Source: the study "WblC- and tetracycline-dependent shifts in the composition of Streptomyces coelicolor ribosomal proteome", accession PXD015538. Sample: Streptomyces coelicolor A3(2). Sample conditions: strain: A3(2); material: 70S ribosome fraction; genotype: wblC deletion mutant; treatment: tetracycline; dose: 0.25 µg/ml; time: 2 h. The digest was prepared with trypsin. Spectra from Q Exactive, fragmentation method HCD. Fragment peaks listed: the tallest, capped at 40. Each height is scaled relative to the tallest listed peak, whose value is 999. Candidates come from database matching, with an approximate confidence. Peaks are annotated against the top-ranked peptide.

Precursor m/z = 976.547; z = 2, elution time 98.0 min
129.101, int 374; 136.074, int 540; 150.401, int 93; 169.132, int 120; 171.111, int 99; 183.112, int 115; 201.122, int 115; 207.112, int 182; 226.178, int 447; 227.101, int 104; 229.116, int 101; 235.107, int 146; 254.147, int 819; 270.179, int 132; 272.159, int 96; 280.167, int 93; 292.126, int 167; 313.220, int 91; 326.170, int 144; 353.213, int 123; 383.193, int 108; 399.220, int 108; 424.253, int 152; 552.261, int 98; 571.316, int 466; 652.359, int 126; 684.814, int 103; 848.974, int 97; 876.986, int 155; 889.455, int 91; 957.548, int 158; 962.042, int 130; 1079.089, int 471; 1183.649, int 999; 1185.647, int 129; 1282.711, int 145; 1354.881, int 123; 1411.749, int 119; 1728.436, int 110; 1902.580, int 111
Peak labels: [(957.548, "y9"), (1183.649, "y11 +PE"), (1282.711, "y12 +V"), (1411.749, "y13 +E"), (272.159, "b3 +ATV"), (129.101, "y1-H2O"), (254.147, "b3-H2O"), (424.253, "b5-H2O"), (652.359, "b7-H2O"), (270.179, "int VLG"), (326.170, "int EVP"), (399.220, "int LGVE"), (552.261, "int PEPVE")]
Rank 1: ATVLGVEVPEPVEVLSSVK
How sure: strong, 90%
From protein: Secreted protein (SCO4163, Q9KZT9); Organism: Streptomyces coelicolor; Neutral mass: 1951.079 Da; Order not shown by the fragments: A1-V3, L4-V6, P9-E10, P11-K19